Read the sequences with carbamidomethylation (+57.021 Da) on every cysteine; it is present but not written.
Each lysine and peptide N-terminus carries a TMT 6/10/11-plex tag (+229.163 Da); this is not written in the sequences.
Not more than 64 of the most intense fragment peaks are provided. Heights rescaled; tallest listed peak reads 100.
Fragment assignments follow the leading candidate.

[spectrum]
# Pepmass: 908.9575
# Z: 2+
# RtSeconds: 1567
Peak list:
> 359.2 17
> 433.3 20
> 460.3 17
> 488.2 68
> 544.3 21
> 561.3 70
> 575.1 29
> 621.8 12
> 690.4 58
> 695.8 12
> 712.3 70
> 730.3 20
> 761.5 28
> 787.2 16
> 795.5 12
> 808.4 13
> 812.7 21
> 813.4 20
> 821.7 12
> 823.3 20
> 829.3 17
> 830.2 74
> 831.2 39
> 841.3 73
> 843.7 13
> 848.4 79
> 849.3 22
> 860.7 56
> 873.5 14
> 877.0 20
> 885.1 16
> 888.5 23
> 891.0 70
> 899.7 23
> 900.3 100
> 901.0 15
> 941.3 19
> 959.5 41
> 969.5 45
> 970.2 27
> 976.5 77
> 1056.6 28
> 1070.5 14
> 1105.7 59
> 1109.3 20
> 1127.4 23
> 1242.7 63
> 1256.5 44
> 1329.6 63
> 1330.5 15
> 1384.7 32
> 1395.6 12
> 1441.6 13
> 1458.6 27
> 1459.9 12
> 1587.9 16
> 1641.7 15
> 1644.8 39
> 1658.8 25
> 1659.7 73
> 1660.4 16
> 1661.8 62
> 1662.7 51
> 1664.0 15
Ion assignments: 433.3 = y2; 561.3 = y3; 690.4 = y4; 761.5 = y5; 848.4 = y6; 976.5 = y7; 1105.7 = y8; 1242.7 = y9; 621.8 = y9++; 1329.6 = y10; 1458.6 = y11; 359.2 = b1; 488.2 = b2; 575.1 = b3; 712.3 = b4; 841.3 = b5; 969.5 = b6; 1056.6 = b7; 1127.4 = b8; 1256.5 = b9; 1384.7 = b10; 1441.6 = b11; 823.3 = b5-H2O; 1109.3 = b8-H2O; 460.3 = a2; 813.4 = a5; 544.3 = y3-NH3 or y8-H2O++; 900.3 = parent-H2O++; 849.3 = y6 isotope; 1330.5 = y10 isotope
Suggested sequence: EESHEQSAEQGK
Match probability: 99%
Molecular formula: C69[13C]8H123N19[15N]2O29; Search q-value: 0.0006; Taxon: Homo sapiens; Precursor neutral mass: 1815.900 Da

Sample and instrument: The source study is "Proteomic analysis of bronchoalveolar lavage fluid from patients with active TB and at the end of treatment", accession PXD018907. The sample comes from Homo sapiens. The sample: material: bronchoalveolar lavage fluid supernatant; mixed groups: active TB pretreatment and end of treatment in one TMT set; extract: albumin and IgG depleted, C18 StageTip fractionated peptides; fraction: fraction 1. For digestion, trypsin was used. Instrument = Orbitrap Fusion Lumos; fragmentation = CID. Expect fragment mass errors of up to 0.5 m/z.